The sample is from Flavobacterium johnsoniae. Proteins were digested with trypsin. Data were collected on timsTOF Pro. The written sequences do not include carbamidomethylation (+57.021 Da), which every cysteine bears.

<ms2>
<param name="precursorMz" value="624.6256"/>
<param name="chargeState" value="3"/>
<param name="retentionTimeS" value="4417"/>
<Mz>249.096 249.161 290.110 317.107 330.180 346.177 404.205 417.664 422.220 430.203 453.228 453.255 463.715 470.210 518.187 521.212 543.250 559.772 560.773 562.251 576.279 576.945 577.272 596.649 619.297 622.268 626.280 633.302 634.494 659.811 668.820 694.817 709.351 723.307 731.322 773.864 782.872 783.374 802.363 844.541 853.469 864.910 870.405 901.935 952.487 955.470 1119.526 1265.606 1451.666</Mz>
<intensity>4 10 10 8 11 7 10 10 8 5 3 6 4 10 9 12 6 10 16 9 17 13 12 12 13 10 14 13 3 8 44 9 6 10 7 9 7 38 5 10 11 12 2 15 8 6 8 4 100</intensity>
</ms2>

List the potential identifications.
GSYIDAFYEHINWEK, probability 99%

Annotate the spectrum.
[(576.28, "y4"), (955.47, "y7"), (559.77, "y8(2+)"), (1265.61, "y9"), (633.30, "y9(2+)"), (668.82, "y10(2+)"), (1451.67, "y11"), (782.87, "y12(2+)"), (659.81, "y10-H2O(2+)"), (773.86, "y12-H2O(2+)"), (290.11, "b3-H2O")]

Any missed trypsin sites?
No missed cleavages.

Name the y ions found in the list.
y4, y7, y8, y9, y10, y11 and y12.

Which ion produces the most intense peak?
m/z 1451.666 is assigned as y11, that is, the last 11 residues (DAFYEHINWEK), charge 1+.